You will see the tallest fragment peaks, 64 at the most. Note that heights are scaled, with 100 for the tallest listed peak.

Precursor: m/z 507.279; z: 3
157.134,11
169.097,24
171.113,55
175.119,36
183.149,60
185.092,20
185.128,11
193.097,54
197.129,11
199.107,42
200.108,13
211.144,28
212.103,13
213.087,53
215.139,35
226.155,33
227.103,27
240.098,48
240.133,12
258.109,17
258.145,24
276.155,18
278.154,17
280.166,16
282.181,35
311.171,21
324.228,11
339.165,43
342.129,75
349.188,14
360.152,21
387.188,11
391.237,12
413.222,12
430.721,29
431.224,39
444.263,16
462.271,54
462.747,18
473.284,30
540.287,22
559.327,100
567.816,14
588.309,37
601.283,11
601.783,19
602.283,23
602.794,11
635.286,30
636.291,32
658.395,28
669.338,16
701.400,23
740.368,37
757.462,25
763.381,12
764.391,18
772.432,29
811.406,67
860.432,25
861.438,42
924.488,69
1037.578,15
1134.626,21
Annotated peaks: 171.113: b2+; 175.119: y1+; 324.228: int PIL; 462.747: y8++; 540.287: y4+; 567.816: y10++; 669.338: y5+; 740.368: y6+; 811.406: y7+; 924.488: y8+; 1037.578: y9+; 1134.626: y10+
Hits:
1) VAAGSPILAAEHIDR (confidence 99%)
Molecular formula: C66H110N20O21
Theoretical neutral mass: 1518.8154 Da
Share of listed intensity explained: 21%
Species: Cupriavidus metallidurans
Apparently also in the isolation window: GYKIPDFPEDPKTEEEK [z=4] - 276.155: y2+; 349.188: b3+; 462.271: b4+; 559.327: b5+; 635.286: y5+; 763.381: y6+; 860.432: y7+

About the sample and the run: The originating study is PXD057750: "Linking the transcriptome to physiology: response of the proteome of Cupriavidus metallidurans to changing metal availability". The sample under study is from Cupriavidus metallidurans CH34. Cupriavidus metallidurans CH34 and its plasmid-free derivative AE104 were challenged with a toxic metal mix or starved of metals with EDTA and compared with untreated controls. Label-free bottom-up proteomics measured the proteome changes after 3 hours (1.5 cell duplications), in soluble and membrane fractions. Conditions of this sample: medium: Tris-buffered mineral salt medium with sodium gluconate. Proteins were subjected to digestion with trypsin. How were the spectra acquired? On Orbitrap Exploris 480, using HCD.